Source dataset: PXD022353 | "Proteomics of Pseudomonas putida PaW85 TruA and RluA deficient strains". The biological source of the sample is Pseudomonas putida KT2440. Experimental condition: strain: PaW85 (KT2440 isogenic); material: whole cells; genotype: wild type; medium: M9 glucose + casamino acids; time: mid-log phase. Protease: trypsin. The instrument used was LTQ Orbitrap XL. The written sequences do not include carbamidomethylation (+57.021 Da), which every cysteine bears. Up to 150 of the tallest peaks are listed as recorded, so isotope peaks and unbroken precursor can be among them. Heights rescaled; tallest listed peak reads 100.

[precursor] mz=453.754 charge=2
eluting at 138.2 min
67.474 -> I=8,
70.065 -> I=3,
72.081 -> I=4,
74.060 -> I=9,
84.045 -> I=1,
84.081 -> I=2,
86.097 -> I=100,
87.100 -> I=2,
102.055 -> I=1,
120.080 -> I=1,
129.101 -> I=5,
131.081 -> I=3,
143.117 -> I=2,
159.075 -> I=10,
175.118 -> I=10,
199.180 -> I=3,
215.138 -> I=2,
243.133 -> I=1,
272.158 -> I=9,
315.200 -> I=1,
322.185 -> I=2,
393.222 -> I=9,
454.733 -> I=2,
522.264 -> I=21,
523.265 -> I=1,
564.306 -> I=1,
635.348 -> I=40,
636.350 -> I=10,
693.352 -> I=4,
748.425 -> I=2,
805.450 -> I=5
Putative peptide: TGILEFAR, 0.99
Modified residues: none
Chemical formula: C41H67N11O12
Monoisotopic mass: 905.4971 Da
Bonds covered: 6 of 7
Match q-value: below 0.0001
From protein: Bifunctional purine biosynthesis protein PurH (purH, Q88DK3)
Location: 21-28
Organism: Pseudomonas putida
Precursor neutral mass: 905.493 Da
Labelled peaks: 74.060 -> a1, 84.045 -> imm(E-H2O), 86.097 -> imm(L/I), 87.100 -> imm(L/I) M+1, 102.055 -> imm(E), 120.080 -> imm(F), 131.081 -> a2, 159.075 -> b2, 175.118 -> y1, 215.138 -> int(LE-CO), 243.133 -> int(LE), 272.158 -> b3, 393.222 -> y3, 522.264 -> y4, 523.265 -> y4 M+1, 635.348 -> y5, 636.350 -> y5 M+1, 748.425 -> y6, 805.450 -> y7